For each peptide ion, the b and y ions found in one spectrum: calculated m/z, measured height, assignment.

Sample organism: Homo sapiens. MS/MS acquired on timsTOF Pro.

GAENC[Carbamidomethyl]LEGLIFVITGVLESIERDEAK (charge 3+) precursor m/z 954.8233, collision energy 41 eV
347.1925 [28] [y3]
372.1514 [80] [b4]
462.2195 [15] [y4]
474.2433 [35] [y8^2+]
532.1820 [22] [b5]
595.3066 [37] [y10^2+]
618.3206 [48] [y5]
644.8408 [25] [y11^2+]
645.2661 [71] [b6]
673.3515 [34] [y12^2+]
723.8754 [45] [y13^2+]
747.3632 [26] [y6]
774.3087 [40] [b7]
780.4174 [41] [y14^2+]
829.9516 [51] [y15^2+]
903.4858 [100] [y16^2+]
944.4142 [27] [b9]
947.4792 [13] [y8]
960.0278 [73] [y17^2+]
1016.5699 [22] [y18^2+]
1045.0806 [65] [y19^2+]
1057.4983 [21] [b10]
1076.5219 [16] [y9]
1109.6019 [86] [y20^2+]
1166.1439 [48] [y21^2+]
1189.6060 [26] [y10]
1204.5667 [18] [b11]
1246.1593 [48] [y22^2+]
1288.6743 [16] [y11]
1303.1808 [17] [y23^2+]
1303.6351 [25] [b12]
1559.8275 [18] [y14]

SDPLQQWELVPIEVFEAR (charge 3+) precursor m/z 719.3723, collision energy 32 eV
480.7611 [100] [y8^2+]
621.3355 [54] [y5]
863.4622 [42] [y7]
960.5149 [61] [y8]
984.4421 [65] [b8]

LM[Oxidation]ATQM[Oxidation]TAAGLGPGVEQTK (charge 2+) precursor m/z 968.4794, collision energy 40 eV
261.1267 [63] [b2]
505.2617 [90] [y4]
661.3516 [100] [y6]
758.4043 [70] [y7]
815.4258 [34] [y8]
928.5098 [30] [y9]
951.4274 [37] [b9]
985.5313 [68] [y10]
1056.5684 [48] [y11]
1228.6532 [36] [y13]